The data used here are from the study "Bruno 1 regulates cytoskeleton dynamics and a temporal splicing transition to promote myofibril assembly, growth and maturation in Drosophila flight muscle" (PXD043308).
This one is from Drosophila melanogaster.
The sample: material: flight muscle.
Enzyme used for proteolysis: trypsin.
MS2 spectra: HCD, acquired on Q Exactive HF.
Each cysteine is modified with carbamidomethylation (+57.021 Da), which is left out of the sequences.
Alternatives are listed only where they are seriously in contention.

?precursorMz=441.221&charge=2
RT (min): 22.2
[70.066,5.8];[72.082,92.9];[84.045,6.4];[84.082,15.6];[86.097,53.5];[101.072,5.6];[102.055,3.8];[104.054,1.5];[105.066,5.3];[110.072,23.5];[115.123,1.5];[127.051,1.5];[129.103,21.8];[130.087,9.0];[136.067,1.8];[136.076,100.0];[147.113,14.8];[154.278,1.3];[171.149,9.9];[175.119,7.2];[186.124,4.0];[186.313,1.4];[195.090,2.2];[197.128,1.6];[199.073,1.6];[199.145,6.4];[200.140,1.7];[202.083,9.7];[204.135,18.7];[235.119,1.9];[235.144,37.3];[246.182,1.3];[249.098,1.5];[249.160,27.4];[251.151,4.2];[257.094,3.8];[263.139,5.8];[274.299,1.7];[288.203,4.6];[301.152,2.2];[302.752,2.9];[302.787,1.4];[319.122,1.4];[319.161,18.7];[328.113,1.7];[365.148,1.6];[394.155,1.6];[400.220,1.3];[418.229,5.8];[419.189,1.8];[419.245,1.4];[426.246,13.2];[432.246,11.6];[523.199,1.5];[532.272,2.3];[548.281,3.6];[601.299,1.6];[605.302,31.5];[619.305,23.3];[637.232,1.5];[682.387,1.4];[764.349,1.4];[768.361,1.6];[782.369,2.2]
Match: VYSNVDGK
Match confidence: 99%
Competing matches: none close
Modified residues: none
Elemental formula: C38H60N10O14
Cleavages seen: 7 of 7
Measured neutral mass: 880.427 Da
Order not shown by the fragments: none
Peaks accounted for:
| m/z | ion |
|---|---|
| 147.11 | y1 |
| 204.14 | y2 |
| 319.16 | y3 |
| 418.23 | y4 |
| 532.27 | y5 |
| 619.31 | y6 |
| 782.37 | y7 |
| 263.14 | b2 |
| 129.10 | y1-H2O |
| 130.09 | y1-NH3 |
| 186.12 | y2-H2O |
| 301.15 | y3-H2O |
| 400.22 | y4-H2O |
| 601.30 | y6-H2O |
| 235.14 | a2 |
| 202.08 | internal-SN |
| 365.15 | internal-YSN |
| 72.08 | immonium V |
| 84.08 | immonium K-NH3 |
| 136.08 | immonium Y |